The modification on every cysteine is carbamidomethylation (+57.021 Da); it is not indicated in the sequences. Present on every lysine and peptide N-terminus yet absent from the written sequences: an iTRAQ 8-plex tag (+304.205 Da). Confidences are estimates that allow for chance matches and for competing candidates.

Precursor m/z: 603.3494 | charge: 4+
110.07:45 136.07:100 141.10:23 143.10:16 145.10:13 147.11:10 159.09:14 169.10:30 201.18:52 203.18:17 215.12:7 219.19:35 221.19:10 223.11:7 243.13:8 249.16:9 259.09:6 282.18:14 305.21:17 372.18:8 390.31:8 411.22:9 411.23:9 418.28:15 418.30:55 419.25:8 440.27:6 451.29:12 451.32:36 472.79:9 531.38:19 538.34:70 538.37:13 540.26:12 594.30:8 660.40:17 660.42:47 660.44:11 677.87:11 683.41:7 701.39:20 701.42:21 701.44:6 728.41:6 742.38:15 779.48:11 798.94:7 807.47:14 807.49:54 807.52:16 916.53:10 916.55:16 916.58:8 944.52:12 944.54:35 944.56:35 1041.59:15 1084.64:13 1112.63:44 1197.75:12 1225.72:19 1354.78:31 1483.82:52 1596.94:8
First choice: LIEFHPAIEELLYSK
Posterior probability: 99%
Modifications: only the fixed ones
Calculated monoisotopic mass: 2409.3769 Da
Precursor mass error: -3.5 ppm
Intensity explained: 61%
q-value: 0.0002
Protein's organism: Arachis hypogaea
Observed mass: 2409.368 Da
Peak labels:
451.32 y1
538.34 y2
701.42 y3
418.30 b1
531.38 b2
660.42 b3
807.49 b4
944.56 b5
1041.59 b6
1112.63 b7
1225.72 b8
1354.78 b9
1483.82 b10
798.94 b11²⁺
683.41 y3-H2O
390.31 a1
916.55 a5
1084.64 a7
141.10 int PA-CO
169.10 int PA
243.13 int IE
259.09 int EE
372.18 int IEE
540.26 int PAIEE
110.07 imm. H
136.07 imm. Y
305.21 tag ion

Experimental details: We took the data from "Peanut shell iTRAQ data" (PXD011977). This sample is of Arachis hypogaea origin. Conditions of this sample: run type: fraction series; material: shell; extract: high-pH reversed-phase peptide fraction; itraq channels: mixed treatment conditions. Protease for the digest: trypsin. Instrument: TripleTOF 5600.